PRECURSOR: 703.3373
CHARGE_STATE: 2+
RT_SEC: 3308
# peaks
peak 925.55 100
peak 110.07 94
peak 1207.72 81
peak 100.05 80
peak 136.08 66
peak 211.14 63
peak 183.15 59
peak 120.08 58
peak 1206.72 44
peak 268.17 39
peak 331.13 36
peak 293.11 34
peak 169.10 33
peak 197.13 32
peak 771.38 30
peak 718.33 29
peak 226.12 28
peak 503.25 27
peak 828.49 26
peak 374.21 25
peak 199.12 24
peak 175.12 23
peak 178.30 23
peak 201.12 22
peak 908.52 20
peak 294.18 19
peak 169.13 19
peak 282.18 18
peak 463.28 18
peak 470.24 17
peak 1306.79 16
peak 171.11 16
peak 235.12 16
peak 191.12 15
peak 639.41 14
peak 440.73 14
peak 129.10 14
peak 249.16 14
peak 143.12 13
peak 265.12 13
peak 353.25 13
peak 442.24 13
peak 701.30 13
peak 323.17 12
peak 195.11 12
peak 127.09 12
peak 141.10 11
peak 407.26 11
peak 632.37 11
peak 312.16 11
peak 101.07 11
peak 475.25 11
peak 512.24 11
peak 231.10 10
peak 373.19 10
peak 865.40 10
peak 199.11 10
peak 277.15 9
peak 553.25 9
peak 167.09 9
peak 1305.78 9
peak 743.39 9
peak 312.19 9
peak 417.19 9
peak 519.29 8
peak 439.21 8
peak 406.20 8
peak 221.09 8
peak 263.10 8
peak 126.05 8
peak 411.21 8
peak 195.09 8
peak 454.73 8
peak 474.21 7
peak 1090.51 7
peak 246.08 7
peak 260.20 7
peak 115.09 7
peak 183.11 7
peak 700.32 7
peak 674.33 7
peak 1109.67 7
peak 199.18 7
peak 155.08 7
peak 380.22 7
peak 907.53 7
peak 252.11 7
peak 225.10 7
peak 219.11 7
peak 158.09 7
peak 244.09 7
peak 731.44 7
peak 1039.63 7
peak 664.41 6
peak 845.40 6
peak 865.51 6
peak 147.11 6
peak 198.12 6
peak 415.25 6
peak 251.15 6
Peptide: AFPPQFPFGHNF
Confidence: high, 85%
Other contenders: none close
Formula: C71H88N16O15; Share of listed intensity explained: 15%; Backbone bonds with an ion: 6 of 11; From protein: Uncharacterized protein (O3P69_001289, A0AAW0UQB6); Protein positions: 154-165; Specificity: one end was not made by the enzyme; Residues the ladder does not order: A1-F2, P4-Q5, P7-F8, H10-F12
Annotation: imm(H) (110.07), imm(F) (120.08), y6 (718.33), a2 (191.12), y6-NH3 (701.30), imm(Q) (101.07), y7 (865.40), y3 (417.19), y2-NH3 (263.10), y4 (474.21), y9 (1090.51), b2 (219.11)

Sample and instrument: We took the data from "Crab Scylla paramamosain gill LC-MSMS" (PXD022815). This sample is of Scylla paramamosain origin. Enzymatic digestion was performed using trypsin. Run on Orbitrap Fusion Lumos, fragmented with HCD.